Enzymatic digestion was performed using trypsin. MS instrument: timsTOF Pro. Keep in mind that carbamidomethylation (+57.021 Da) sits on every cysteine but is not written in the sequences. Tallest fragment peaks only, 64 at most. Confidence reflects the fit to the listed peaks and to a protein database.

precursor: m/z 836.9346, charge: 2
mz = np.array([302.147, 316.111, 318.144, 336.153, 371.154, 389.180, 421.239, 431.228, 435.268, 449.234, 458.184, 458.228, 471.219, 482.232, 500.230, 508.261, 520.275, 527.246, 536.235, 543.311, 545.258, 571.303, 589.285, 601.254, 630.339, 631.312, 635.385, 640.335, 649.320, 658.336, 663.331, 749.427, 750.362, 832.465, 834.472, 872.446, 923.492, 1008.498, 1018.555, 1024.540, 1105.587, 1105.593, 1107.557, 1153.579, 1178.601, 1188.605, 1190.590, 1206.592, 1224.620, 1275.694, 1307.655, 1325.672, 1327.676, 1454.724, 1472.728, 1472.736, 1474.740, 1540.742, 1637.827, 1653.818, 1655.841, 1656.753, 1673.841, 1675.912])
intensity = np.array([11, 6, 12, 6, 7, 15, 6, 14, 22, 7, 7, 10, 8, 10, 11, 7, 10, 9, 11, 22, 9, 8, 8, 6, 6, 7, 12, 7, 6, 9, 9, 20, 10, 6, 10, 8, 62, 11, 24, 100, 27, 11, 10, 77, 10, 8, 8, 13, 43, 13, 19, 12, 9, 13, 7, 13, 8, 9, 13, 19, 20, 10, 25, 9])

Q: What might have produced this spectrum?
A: ISFTAETSSNTVFLR (confidence 0.99)

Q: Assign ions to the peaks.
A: internal-SFT-18 (318.144); internal-SFT (336.153); b(4)-18 (431.228); y(3) (435.268); b(4) (449.234); b(5) (520.275); b(6)-18 (631.312); y(5) (635.385); b(6) (649.320); y(12)(2+) (663.331); y(6) (749.427); b(7) (750.362); y(8) (923.492); y(9) (1024.540); y(10) (1153.579); y(11) (1224.620); y(12)-18 (1307.655); y(12) (1325.672); y(13)-18 (1454.724); y(13) (1472.736)

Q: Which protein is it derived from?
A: Immunoglobulin heavy variable 8-1 (A0A8C2CIH5, Cyprinus carpio), residues 74 to 88; it is shared, with other genes numbering 2.

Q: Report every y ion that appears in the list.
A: y3, y5, y6, y8, y9, y10, y11, y12 and y13.

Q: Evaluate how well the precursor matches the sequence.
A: m/z (calc) = 836.9307; error = +4.7 ppm.